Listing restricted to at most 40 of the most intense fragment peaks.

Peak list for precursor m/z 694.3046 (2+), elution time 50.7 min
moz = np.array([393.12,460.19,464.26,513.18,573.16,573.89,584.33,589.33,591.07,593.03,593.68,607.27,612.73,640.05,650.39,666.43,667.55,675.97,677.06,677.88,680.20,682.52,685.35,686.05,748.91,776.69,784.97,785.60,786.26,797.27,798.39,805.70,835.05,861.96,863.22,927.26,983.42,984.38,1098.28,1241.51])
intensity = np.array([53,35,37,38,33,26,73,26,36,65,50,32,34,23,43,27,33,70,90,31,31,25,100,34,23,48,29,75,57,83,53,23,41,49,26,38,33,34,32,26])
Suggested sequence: DSSDGEFDAAFVK
Posterior probability: 0.99
Alternative assignments: none
Molecular formula: C60H86N14O24
Theoretical neutral mass: 1386.5939 Da
Precursor error: +0.5 ppm
Backbone bonds with an ion: 8 of 12
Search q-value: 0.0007
Precursor neutral mass: 1386.595 Da
Residues whose order the peaks leave open: D1-S2, G5-E6, D8-A9, F11-V12
Fragment assignments: 393.12 y3, 464.26 y4, 650.39 y6, 797.27 y7, 983.42 y9, 1098.28 y10, 593.68 y11^2, 591.07 b6, 1241.51 b12, 685.35 parent-H2O^2, 798.39 y7 13C

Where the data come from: Digestion of the proteins employed trypsin. For these spectra the fragmentation method was CID. Fragment tolerance: 0.5 m/z.